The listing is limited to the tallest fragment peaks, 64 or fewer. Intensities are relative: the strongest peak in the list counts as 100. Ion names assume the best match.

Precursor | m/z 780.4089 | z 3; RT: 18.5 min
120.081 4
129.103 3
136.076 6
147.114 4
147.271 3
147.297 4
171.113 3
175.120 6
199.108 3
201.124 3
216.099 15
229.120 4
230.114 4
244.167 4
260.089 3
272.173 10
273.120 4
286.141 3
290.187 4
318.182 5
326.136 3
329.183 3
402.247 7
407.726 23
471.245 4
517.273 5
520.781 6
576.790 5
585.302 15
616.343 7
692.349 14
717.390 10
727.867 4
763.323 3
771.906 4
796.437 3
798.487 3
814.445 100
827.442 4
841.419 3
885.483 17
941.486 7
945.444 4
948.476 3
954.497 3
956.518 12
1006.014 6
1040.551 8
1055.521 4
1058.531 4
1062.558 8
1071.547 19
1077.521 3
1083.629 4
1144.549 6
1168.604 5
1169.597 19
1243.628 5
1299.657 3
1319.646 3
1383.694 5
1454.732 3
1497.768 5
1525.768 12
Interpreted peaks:
175.120	y1
402.247	y3
517.273	y4
616.343	y5
717.390	y6
814.445	y7
407.726	y7^2+
885.483	y8
956.518	y9
1071.547	y10
1299.657	y12
1006.014	y18^2+
1062.558	y19^2+
216.099	b2
329.183	b3
827.442	b7
941.486	b8
471.245	b8^2+
1040.551	b9
520.781	b9^2+
1169.597	b10
585.302	b10^2+
1383.694	b12
692.349	b12^2+
1454.732	b13
727.867	b13^2+
1525.768	b14
796.437	y7-H2O
576.790	b10-NH3^2+
1497.768	a14
171.113	internal-LG
199.108	internal-PT
201.124	internal-TV
229.120	internal-VE
286.141	internal-VDA
Peptide call: SQLGD(+57.02)RLNVEVDAAPTVDLNR
Est. probability: 70%
Also possible: something unlisted (30%)
Neutral mass: 2338.205 Da

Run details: Proteolysis was carried out with trypsin. Setup: Orbitrap Fusion Lumos, HCD.